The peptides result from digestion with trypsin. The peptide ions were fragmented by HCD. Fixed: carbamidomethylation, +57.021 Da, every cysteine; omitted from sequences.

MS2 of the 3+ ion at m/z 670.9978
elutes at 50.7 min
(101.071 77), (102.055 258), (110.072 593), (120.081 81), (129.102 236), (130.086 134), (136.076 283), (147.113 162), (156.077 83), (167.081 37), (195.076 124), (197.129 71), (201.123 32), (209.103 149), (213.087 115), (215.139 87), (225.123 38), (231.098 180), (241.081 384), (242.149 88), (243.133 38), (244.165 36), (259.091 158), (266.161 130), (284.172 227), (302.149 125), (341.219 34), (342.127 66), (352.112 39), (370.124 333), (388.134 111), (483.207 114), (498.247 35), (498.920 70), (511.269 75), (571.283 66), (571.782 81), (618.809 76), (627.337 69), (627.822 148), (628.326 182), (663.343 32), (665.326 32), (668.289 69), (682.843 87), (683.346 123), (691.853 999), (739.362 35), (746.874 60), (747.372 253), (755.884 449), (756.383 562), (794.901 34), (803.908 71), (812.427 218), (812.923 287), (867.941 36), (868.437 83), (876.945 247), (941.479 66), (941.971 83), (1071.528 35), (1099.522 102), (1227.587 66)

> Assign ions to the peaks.
- y1 +K, 147.113
- y2 +H, 284.172
- y5 +ETL, 627.337
- y10 2+, 571.283
- y11 2+ +L, 627.822
- y12 2+ +A, 663.343
- y13 2+ +G, 691.853
- y14 2+ +Q, 755.884
- y15 2+ +L, 812.427
- y16 2+ +E, 876.945
- b2 +EE, 259.091
- b3 +E, 388.134
- y1-H2O, 129.102
- y1-NH3, 130.086
- y2-H2O, 266.161
- y13-H2O 2+, 682.843
- y13-NH3 2+, 683.346
- y14-H2O 2+, 746.874
- y14-NH3 2+, 747.372
- y15-NH3 2+, 803.908
- y16-H2O 2+, 867.941
- y16-NH3 2+, 868.437
- b2-H2O, 241.081
- b3-H2O, 370.124
- b4-H2O, 483.207
- b6-H2O, 668.289
- a1, 102.055
- a2, 231.098
- precursor-NH3 3+, 665.326
- int(TL-H2O), 197.129
- int(TL), 215.139
- int(EL-H2O), 225.123
- int(LQ), 242.149
- int(EL), 243.133
- immonium Q, 101.071
- immonium H, 110.072
- y10 2+ isotope, 571.782
- y11 2+ isotope, 628.326
- y14 2+ isotope, 756.383
- y15 2+ isotope, 812.923

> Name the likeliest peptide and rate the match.
EEELQGALARGDDETLHK, confident

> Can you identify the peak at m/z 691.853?
That's y13 2+ at m/z 691.853, in other words the last 13 residues (GALARGDDETLHK), charge 2+.